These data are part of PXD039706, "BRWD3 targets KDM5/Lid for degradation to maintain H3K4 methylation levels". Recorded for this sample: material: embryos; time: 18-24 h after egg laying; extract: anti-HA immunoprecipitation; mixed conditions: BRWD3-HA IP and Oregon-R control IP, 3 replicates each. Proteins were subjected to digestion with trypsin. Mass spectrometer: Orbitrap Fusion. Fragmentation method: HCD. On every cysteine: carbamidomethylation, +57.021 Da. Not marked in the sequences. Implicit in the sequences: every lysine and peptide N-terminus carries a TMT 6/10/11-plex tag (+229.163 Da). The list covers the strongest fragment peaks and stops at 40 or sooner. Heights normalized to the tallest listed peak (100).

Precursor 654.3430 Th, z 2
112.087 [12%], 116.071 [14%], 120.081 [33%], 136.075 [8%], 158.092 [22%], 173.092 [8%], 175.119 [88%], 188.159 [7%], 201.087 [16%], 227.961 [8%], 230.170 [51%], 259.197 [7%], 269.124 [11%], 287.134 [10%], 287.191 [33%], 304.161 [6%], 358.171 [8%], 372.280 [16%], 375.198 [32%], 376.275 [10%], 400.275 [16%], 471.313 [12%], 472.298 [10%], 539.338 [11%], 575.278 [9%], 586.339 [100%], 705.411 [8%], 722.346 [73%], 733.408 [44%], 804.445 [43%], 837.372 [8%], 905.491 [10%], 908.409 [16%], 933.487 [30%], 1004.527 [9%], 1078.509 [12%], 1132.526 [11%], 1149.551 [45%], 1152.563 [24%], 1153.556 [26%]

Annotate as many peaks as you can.
- y1 +R, 175.119
- y2 +E, 304.161
- y3 +A, 375.198
- y5 +AE, 575.278
- y6 +F, 722.346
- y7 +D, 837.372
- y8 +A, 908.409
- b1 +G, 287.191
- b2 +I, 400.275
- b3 +A, 471.313
- b4 +D, 586.339
- b5 +F, 733.408
- b6 +A, 804.445
- b7 +E, 933.487
- b8 +A, 1004.527
- y1-17, 158.092
- y2-17, 287.134
- y3-17, 358.171
- a1, 259.197
- a2, 372.280
- a5, 705.411
- a7, 905.491
- internal-AE-28, 173.092
- internal-AE, 201.087
- R-17 immonium, 112.087
- F immonium, 120.081
- intact tag, 230.170

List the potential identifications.
GIADFAEAER
Probability: 99%

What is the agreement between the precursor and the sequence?
The error is -0.4 ppm, given a calculated m/z of 654.3433.